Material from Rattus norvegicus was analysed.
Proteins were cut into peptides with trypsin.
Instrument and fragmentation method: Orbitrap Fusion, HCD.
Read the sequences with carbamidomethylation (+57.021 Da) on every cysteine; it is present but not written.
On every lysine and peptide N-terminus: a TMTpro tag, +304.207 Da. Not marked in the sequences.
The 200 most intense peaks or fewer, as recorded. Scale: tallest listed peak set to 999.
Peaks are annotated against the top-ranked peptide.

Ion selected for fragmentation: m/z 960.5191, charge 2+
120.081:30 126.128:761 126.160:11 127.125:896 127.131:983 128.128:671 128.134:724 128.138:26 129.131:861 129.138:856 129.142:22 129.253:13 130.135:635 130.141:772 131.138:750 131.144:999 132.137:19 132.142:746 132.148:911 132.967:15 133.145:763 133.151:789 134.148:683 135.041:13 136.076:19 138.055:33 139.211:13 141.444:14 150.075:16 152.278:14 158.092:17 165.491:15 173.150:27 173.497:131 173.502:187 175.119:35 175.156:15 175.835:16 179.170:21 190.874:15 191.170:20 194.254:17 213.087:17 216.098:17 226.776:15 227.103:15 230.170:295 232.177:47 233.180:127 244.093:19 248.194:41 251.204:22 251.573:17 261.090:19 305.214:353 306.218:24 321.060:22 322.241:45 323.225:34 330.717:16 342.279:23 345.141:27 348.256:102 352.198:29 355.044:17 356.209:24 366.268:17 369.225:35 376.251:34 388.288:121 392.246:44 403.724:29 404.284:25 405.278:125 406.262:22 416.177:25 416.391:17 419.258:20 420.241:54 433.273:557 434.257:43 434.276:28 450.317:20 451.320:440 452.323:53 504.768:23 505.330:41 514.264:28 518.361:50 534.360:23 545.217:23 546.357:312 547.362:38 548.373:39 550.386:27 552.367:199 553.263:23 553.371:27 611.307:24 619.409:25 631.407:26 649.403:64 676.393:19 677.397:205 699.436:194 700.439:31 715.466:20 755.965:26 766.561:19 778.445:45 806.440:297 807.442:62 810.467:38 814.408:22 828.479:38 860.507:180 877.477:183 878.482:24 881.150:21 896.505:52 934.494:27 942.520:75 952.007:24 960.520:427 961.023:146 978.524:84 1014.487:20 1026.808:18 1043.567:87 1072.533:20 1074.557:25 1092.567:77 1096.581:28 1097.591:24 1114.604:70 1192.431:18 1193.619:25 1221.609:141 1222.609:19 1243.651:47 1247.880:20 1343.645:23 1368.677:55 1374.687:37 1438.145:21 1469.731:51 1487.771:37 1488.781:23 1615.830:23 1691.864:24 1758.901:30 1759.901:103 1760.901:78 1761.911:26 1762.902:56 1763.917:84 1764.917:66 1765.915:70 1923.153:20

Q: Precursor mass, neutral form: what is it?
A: Taking the proton mass 1.00728 off the m/z and then multiplying by 2 gives 1919.024 Da.

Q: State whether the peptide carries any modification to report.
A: No, there is none to report.

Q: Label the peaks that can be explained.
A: 120.081: immonium F, 126.128: reporter, 127.125: reporter, 127.131: reporter, 128.128: reporter, 128.134: reporter, 128.138: reporter, 129.131: reporter, 129.138: reporter, 129.142: reporter, 130.135: reporter, 130.141: reporter, 131.138: reporter, 131.144: reporter, 132.137: reporter, 132.142: reporter, 132.148: reporter, 133.145: reporter, 133.151: reporter, 134.148: reporter, 216.098: internal-TN, 244.093: internal-NE, 261.090: internal-ME, 305.214: intact tag, 306.218: intact tag M+1, 345.141: internal-TNE, 405.278: a1+, 416.177: internal-EATN, 433.273: b1+, 434.276: b1+ M+1, 451.320: y1+, 452.323: y1+ M+1, 518.361: a2+, 534.360: y2-H2O+, 546.357: b2+, 547.362: b2+ M+1, 552.367: y2+, 553.371: y2+ M+1, 649.403: a3+, 677.397: b3+, 699.436: y3+, 700.439: y3+ M+1, 778.445: a4+, 806.440: b4+, 807.442: b4+ M+1, 810.467: y4-H2O+, 828.479: y4+, 877.477: b5+, 878.482: b5+ M+1, 942.520: y5+, 952.007: precursor-NH3++, 960.520: precursor++, 961.023: precursor++ M+1, 978.524: b6+, 1043.567: y6+, 1074.557: b7-H2O+, 1092.567: b7+, 1114.604: y7+, 1193.619: a8+, 1221.609: b8+, 1222.609: b8+ M+1, 1243.651: y8+, 1368.677: b9+, 1374.687: y9+, 1469.731: b10+, 1487.771: y10+, 1488.781: y10+ M+1

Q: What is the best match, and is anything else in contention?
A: QLMEATNEFTK (prob. 0.99)

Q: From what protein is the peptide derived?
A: Coiled-coil domain-containing protein 90B, mitochondrial (Ccdc90b, Q4V897), residues 187 to 197; the same sequence is also encoded elsewhere (other genes: 1).

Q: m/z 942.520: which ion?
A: The peak at m/z 942.520 comes from y5+, that is, the last 5 residues (NEFTK), charge 1+.